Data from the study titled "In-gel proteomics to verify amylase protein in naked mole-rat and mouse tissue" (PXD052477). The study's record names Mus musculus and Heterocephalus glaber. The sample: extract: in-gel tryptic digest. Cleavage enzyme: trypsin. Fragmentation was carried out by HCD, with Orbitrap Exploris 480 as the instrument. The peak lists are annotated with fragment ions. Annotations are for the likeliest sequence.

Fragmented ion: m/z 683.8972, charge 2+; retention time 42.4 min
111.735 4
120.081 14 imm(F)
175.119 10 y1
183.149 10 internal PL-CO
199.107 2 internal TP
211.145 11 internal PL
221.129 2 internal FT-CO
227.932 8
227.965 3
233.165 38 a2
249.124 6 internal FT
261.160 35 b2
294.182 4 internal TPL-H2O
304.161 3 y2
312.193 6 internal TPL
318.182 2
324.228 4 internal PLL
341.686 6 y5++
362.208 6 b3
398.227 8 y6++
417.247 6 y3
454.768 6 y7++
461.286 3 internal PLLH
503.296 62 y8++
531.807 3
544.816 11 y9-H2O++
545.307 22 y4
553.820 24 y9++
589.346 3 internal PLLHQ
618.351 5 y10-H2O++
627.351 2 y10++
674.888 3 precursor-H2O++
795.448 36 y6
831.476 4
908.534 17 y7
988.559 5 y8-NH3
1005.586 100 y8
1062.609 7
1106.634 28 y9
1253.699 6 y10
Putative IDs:
1) IFTPLLHQIER (99%)
Modifications: none; Calculated monoisotopic mass: 1365.7769 Da; Precursor error: +2.2 ppm; Intensity explained: 94%; Bond coverage: 10 of 10; Measured neutral mass: 1365.780 Da